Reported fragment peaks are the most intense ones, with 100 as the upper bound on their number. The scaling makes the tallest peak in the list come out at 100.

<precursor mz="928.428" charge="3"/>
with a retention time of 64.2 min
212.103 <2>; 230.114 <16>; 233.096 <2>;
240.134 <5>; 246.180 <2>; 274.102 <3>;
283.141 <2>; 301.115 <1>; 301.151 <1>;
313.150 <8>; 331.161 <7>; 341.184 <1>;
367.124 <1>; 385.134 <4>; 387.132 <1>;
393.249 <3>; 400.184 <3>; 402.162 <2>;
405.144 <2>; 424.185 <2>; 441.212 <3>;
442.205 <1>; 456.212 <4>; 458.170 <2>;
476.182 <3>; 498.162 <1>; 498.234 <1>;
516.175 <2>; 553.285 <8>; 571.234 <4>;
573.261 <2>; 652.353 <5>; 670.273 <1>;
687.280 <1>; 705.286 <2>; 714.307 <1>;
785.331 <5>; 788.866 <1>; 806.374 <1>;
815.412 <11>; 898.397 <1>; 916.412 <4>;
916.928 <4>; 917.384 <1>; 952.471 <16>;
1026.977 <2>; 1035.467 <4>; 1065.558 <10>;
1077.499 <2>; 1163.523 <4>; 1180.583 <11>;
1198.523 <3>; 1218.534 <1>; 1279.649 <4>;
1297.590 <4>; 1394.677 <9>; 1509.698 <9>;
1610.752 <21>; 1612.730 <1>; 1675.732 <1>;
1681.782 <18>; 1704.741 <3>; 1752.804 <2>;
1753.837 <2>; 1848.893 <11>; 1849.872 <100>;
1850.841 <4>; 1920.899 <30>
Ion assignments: [(246.180, "y2+ +VK"), (393.249, "y3+ +F"), (553.285, "y4+ +C(cam)"), (652.353, "y5+ +V"), (815.412, "y6+ +Y"), (952.471, "y7+ +H"), (1065.558, "y8+ +L"), (1180.583, "y9+ +D"), (1279.649, "y10+ +V"), (1394.677, "y11+ +D"), (1509.698, "y12+ +D"), (1610.752, "y13+ +T"), (1681.782, "y14+ +A"), (1752.804, "y15+ +A"), (1849.872, "y16+ +P"), (1920.899, "y17+ +A"), (230.114, "b3+ +SAA"), (331.161, "b4+ +T"), (916.928, "y16-NH3++"), (1218.534, "y22-NH3++"), (212.103, "b3-H2O+"), (313.150, "b4-H2O+"), (441.212, "b5-H2O+"), (498.234, "b6-H2O+"), (714.307, "b8-H2O+"), (233.096, "int. TM"), (240.134, "int. APA"), (274.102, "int. GDT"), (283.141, "int. ATQ-H2O"), (301.115, "int. QGD"), (301.151, "int. ATQ"), (341.184, "int. PAAT"), (402.162, "int. TQGD"), (405.144, "int. GDTM"), (456.212, "int. PAATD"), (571.234, "int. PAATDD")]
Candidate peptides:
- SAATQGDTMAPAATDDVDLHYVC(cam)FVK | 0.99
PTMs: carbamidomethylation on C23
Calculated mass: 2782.2578 Da
Matched intensity: 81%
Backbone bonds with an ion: 18 of 25
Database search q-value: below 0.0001
Source protein: Ubiquitin carboxyl-terminal hydrolase (SMACR_00977, A0A8S8ZP99)
Protein positions: 167-192

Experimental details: The biological source of the sample is Sordaria macrospora. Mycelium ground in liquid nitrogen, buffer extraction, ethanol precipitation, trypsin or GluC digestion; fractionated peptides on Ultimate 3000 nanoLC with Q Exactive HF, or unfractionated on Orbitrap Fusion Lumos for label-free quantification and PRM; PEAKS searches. Sample details: strain: R19027 (wild type); genotype: wild type; genome: PRJNA391581; material: mycelium; time: 7 days; medium: BMM liquid medium; method: trypsin digestion, pH 8. Enzymatic digestion was performed using trypsin.